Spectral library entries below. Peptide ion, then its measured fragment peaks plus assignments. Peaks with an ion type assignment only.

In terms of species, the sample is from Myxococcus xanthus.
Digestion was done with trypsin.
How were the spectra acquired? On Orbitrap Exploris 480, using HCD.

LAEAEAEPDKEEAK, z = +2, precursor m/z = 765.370
272.123 13 int(AEA)
286.178 4 a3
312.120 7 int(EAE-H2O)
314.170 41 b3
330.128 9 int(EAE)
341.179 10 int(PDK)
347.191 6 y3
385.208 24 b4
476.235 9 y4
486.253 7 a5
496.238 5 b5-H2O
514.250 14 b5
573.269 8 y10++
585.285 16 b6
599.262 5 int(PDKEE)
604.332 18 y5
608.787 39 y11++
664.305 22 y12-H2O++
670.303 15 int(PDKEEA)
673.309 52 y12++
708.827 24 y13++
714.328 14 b7
756.363 10 precursor-H2O++
798.396 8 y7-H2O
816.407 100 y7
927.439 10 y8-H2O
945.448 32 y8
998.479 5 y9-H2O
1016.488 75 y9
1127.516 11 y10-H2O
1145.527 43 y10
1183.537 6 b11
1216.562 37 y11
1312.589 24 b12
1345.602 14 y12
1383.615 10 b13
Assignment confidence: 99%